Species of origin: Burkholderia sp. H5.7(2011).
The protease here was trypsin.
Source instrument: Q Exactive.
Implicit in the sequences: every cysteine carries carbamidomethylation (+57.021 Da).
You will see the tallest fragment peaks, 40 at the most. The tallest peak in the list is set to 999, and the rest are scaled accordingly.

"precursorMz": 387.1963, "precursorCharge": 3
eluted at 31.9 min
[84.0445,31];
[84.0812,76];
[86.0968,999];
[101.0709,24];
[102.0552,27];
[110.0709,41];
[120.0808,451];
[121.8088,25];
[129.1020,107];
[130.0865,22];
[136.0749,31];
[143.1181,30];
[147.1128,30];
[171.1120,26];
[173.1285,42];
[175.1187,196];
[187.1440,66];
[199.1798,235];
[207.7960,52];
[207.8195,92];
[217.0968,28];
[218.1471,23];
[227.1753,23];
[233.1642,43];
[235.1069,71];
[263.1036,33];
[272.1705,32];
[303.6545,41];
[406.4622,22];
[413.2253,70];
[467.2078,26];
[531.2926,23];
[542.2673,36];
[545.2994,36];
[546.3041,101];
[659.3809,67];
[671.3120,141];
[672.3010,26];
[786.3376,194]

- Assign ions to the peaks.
  E-H2O immonium (84.04), L/I immonium (86.10), E immonium (102.06), H immonium (110.07), F immonium (120.08), y1 (175.12), a2 (199.18), b2 (227.18), int. FD-CO (235.11), int. FD (263.10), y3 (413.23), y7^2 (467.21), y4 (542.27), y5 (671.31), y6 (786.34)

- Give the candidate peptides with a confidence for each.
  LIFDEETHR
Estimated probability: 99%